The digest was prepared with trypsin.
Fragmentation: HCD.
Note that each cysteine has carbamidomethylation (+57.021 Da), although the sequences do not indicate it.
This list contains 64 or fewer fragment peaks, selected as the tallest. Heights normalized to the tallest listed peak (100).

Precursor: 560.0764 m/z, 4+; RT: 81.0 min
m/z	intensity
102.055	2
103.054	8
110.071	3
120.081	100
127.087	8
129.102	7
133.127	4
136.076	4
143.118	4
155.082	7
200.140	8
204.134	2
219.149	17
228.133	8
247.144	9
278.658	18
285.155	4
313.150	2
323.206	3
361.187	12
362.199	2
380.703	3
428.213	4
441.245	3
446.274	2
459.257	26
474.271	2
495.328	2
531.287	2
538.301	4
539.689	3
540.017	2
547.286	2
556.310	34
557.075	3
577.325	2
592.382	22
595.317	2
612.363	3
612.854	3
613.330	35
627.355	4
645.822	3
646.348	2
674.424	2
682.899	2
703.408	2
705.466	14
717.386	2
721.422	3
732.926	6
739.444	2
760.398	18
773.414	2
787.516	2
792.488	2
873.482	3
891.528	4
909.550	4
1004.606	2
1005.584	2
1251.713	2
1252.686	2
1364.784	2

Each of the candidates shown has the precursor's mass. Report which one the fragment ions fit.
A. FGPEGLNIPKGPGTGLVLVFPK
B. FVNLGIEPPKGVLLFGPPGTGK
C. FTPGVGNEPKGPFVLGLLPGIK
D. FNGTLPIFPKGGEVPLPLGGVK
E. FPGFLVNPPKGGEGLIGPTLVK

Answer: B (FVNLGIEPPKGVLLFGPPGTGK). Matching the b and y ions to the spectrum gives 0 for A, 19 for B, 1 for C, 1 for D and 0 for E.

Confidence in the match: secure
Annotated peaks: 102.055: E immonium, 120.081: F immonium, 127.087: GP-CO internal, 129.102: y1-H2O, 155.082: GP internal, 200.140: NL-CO internal, 204.134: y2, 219.149: a2, 228.133: NL internal, 247.144: b2, 278.658: y6++, 285.155: NLG internal, 313.150: PGTG internal, 323.206: PPK internal, 361.187: b3, 362.199: y4, 380.703: y8++, 441.245: y5-H2O, 446.274: a4, 459.257: y5, 474.271: b4, 495.328: PKGVL internal, 531.287: b5, 538.301: y6-H2O, 556.310: y6, 592.382: PPKGVL internal, 595.317: y7-H2O, 613.330: y7, 627.355: b6-NH3, 682.899: b13++, 732.926: y15++, 739.444: b14++, 760.398: y8, 773.414: b7, 873.482: y9, 1251.713: b12, 1364.784: b13